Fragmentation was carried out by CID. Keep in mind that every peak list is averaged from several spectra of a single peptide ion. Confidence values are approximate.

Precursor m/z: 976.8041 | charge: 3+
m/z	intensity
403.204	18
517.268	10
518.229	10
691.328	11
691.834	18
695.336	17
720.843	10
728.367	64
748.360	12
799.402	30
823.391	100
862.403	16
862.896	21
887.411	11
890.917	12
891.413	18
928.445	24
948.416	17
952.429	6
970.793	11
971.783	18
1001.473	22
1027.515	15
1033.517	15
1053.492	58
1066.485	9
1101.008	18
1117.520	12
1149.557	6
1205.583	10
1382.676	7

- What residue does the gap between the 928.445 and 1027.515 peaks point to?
  Observed difference: 99.070. Matching residue: valine (V). Residue mass: 99.068.

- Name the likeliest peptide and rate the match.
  {"AHNTSALQPIN[+0.9840]GPMGGPQEVEAPLDPMR": "98%"}

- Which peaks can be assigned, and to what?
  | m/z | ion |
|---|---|
| 823.39 | b8+ |
| 728.37 | y6+ |
| 1053.49 | y20++ |
| 799.40 | y7+ |
| 928.45 | y8+ |
| 862.90 | y16++ M+1 |
| 691.83 | y12++ M+1 |
| 403.20 | y3+ |
| 891.41 | y17++ M+1 |
| 1101.01 | b22++ |
| 948.42 | y18++ |
| 695.34 | b7+ |
| 862.40 | y16++ |
| 1027.52 | y9+ |
| 1033.52 | b10+ |
| 890.92 | y17++ |
| 1117.52 | y21++ |
| 748.36 | y14++ |
| 970.79 | prec-H2O+++ |
| 691.33 | y12++ |
| 517.27 | b10++ |
| 518.23 | y4+ |
| 1205.58 | b12+ |
| 1149.56 | b23++ |

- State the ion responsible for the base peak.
  m/z 823.391 is b8+: the first 8 residues (AHNTSALQ), charge 1+.

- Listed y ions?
  y3, y4, y6, y7, y8, y9, y12, y14, y16, y17, y18, y20 and y21.

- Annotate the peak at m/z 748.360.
  For m/z 748.360, the assignment is y14++: the last 14 residues (GGPQEVEAPLDPMR), charge 2+.